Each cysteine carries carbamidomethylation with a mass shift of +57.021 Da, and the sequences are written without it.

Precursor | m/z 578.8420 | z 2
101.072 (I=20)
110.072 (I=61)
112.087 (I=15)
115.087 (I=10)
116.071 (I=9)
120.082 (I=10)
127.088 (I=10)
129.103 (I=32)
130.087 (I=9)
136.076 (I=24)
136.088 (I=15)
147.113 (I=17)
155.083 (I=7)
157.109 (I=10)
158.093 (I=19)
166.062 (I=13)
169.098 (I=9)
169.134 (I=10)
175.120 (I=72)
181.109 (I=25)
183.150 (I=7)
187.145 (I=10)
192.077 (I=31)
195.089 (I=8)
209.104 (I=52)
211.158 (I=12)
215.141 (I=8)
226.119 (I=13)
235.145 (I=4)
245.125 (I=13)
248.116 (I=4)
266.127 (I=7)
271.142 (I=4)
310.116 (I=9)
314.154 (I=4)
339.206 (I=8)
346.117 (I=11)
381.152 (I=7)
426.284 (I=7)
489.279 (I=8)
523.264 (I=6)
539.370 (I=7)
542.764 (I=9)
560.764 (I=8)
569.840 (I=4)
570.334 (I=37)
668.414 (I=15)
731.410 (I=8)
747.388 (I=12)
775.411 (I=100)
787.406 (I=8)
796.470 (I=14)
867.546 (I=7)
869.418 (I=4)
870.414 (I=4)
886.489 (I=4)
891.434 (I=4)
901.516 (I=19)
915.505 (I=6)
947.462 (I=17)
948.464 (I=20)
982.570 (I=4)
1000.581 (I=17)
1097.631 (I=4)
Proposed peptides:
* RVAVLEQVSR - almost certain, 99%
Modified residues: none
Formula: C49H89N17O15
Mass error: -2.6 ppm
Bonds covered: 7 of 9
Protein: Sulfite reductase [NADPH] subunit beta (cys-4, Q7S8U6)
Location: 382-391
Protein's organism: Neurospora crassa
Matched peaks: 175.120 y1, 570.334 precursor-NH3++, 101.072 Q immonium, 158.093 y1-NH3, 901.516 y8, 1000.581 y9, 668.414 b6, 112.087 R-NH3 immonium, 796.470 b7, 245.125 y2-NH3, 157.109 y1-H2O, 731.410 y6, 489.279 y4, 539.370 b5, 426.284 b4, 569.840 precursor-H2O++, 982.570 b9

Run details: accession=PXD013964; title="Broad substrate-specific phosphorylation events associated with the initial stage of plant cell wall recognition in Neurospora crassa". Source species: Neurospora crassa. Experimental condition: strain: FGSC 2489; genotype: wild type; medium: Vogel's salts, pre-grown on 2% sucrose; treatment: cellobiose; dose: 0.5%; time: 2 minute. Peptides were generated by digestion with trypsin. Instrument: Q Exactive.